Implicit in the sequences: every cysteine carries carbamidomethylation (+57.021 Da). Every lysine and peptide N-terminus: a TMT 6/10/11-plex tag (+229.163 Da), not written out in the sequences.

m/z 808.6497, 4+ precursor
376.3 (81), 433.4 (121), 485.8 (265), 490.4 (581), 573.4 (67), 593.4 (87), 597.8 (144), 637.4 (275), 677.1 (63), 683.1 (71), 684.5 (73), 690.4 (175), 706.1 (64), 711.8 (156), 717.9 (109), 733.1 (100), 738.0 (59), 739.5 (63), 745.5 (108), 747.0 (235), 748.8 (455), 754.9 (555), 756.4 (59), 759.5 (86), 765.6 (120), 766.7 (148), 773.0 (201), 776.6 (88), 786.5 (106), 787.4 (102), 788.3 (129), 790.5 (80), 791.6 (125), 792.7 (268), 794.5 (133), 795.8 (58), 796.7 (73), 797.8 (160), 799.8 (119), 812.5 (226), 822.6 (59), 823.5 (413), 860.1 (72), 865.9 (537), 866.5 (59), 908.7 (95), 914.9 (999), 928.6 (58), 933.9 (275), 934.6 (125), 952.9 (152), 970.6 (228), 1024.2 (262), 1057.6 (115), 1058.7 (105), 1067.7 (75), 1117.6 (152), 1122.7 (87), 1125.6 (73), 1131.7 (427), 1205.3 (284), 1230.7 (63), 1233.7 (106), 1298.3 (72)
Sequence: SNQLFN[+0.9840]GHGGHIMPPTQSQFGEM[+15.9949]GGK, probability 75% or SN[+0.9840]QLFNGHGGHIMPPTQSQFGEM[+15.9949]GGK, probability 10%
Source protein: Eukaryotic translation initiation factor 4 gamma 2 (EIF4G2, P78344) | Location: 403-428 | Taxon: Homo sapiens
Fragment matches (first sequence): 376.3: y1+ | 433.4: y2+ | 485.8: y7++ | 490.4: y3+ | 593.4: b9++ or y9++ | 637.4: y4+ | 690.4: b11++ | 747.0: b12++ | 754.9: b19+++ | 756.4: y12++ | 812.5: b13++ | 823.5: y6+ | 865.9: b22+++ | 914.9: b23+++ | 934.6: b6+ | 970.6: y7+ | 1024.2: y17++ or b17++ | 1067.7: b18++ | 1122.7: b19-H2O++ | 1131.7: b19++ | 1205.3: b20++ | 1233.7: b21++ | 1298.3: b22++

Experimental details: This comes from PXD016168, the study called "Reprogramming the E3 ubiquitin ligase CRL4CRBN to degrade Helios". The sample was sourced from Homo sapiens. Conditions of this sample: run type: fraction series; strain: Jurkat; material: cells; health: T-cell acute lymphoblastic leukemia cell line; time: 4 hours; tmt channels: vehicle (DMSO) x3, ALV1 1 µM, ALV2 1 µM; fraction: 13. Enzyme used for proteolysis: trypsin. MS/MS on Orbitrap Fusion Lumos, fragmentation by CID. Fragment tolerance: 0.5 m/z.